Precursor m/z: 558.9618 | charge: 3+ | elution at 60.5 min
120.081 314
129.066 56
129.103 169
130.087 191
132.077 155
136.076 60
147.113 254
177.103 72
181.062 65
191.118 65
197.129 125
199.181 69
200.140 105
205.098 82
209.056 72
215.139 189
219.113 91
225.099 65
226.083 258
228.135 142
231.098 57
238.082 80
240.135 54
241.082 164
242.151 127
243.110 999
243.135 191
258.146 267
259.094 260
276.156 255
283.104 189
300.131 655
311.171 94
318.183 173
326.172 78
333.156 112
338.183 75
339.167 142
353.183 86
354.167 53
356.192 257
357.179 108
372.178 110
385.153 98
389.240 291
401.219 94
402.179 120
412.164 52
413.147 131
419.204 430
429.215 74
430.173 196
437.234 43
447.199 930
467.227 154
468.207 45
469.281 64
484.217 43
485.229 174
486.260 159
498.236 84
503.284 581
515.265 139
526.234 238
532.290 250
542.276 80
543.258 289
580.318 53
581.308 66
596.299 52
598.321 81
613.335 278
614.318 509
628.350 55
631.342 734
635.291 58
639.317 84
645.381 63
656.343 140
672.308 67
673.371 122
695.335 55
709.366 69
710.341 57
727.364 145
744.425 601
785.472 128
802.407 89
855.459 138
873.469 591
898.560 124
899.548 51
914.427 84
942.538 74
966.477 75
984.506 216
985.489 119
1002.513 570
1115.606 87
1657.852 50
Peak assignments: 120.081 imm(F); 129.103 y1-H2O; 130.087 y1-NH3; 147.113 y1; 177.103 GF-CO internal; 200.140 NL-CO internal; 205.098 GF internal; 215.139 IE-CO internal; 225.099 b2-H2O; 226.083 b2-NH3; 228.135 NL internal; 231.098 EE-CO internal; 241.082 EE-H2O internal; 242.151 IQ internal; 243.110 b2; 243.135 IE internal; 258.146 y2-H2O; 259.094 EE internal; 276.156 y2; 283.104 b3-NH3; 300.131 b3; 318.183 GFI internal; 333.156 QGF internal; 339.167 NLE-H2O internal; 354.167 IEE-H2O internal; 356.192 IQN internal; 357.179 NLE internal; 372.178 IEE internal; 389.240 y3; 419.204 a4; 430.173 b4-NH3; 437.234 y7(2+); 447.199 b4; 469.281 IQNL internal; 486.260 y4-NH3; 503.284 y4; 542.276 b5-H2O; 543.258 b5-NH3; 613.335 y5-H2O; 614.318 y5-NH3; 631.342 y5; 656.343 b6-NH3; 673.371 b6; 744.425 y6; 802.407 b7; 855.459 y7-H2O; 873.469 y7; 914.427 b8-NH3; 984.506 y8-H2O; 985.489 y8-NH3; 1002.513 y8; 1115.606 y9
Peptide: NQGFIIEEIQNLEK (0.99)
Modified residues: none | Monoisotopic mass: 1673.8625 Da | Error: +0.7 ppm | Share of listed intensity explained: 75% | Bonds covered: 12 of 13

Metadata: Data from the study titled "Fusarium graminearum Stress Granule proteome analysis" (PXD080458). Sample organism: Fusarium graminearum. Sample details: extract: stress granule-enriched fraction. The sample was digested using trypsin. The measurements were made on Q Exactive.